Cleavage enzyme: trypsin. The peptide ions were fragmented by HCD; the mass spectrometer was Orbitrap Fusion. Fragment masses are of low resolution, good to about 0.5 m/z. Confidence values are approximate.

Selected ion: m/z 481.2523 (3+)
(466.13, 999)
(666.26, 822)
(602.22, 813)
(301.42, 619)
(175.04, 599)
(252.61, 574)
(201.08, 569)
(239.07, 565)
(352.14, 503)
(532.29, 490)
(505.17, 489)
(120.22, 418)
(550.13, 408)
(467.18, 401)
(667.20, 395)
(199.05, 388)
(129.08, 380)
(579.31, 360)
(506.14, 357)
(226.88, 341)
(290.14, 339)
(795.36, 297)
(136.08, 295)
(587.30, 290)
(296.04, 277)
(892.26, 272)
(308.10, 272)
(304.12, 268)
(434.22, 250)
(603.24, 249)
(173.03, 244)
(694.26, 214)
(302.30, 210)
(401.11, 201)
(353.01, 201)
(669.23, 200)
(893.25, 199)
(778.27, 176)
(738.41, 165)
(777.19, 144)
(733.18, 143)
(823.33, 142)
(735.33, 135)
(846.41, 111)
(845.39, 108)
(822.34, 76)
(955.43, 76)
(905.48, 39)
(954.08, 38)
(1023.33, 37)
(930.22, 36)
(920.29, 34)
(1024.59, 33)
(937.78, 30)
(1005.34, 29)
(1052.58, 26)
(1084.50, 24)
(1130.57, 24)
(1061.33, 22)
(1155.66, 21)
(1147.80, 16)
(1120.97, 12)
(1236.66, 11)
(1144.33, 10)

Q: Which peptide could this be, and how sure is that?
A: HTLPTPESLGSFR (confident, 99%)

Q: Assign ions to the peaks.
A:
- 175.04: y1
- 239.07: b2
- 290.14: y5^2+
- 304.12: y2-18
- 352.14: b3
- 466.13: y4
- 467.18: y4 M+1
- 550.13: b5
- 579.31: y5
- 602.22: y11^2+
- 666.26: y6
- 667.20: y6 M+1
- 778.27: y7-17
- 795.36: y7
- 845.39: b8-18
- 892.26: y8
- 893.25: y8 M+1

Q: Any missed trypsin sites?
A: None present.

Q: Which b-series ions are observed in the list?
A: b2, b3 and b5.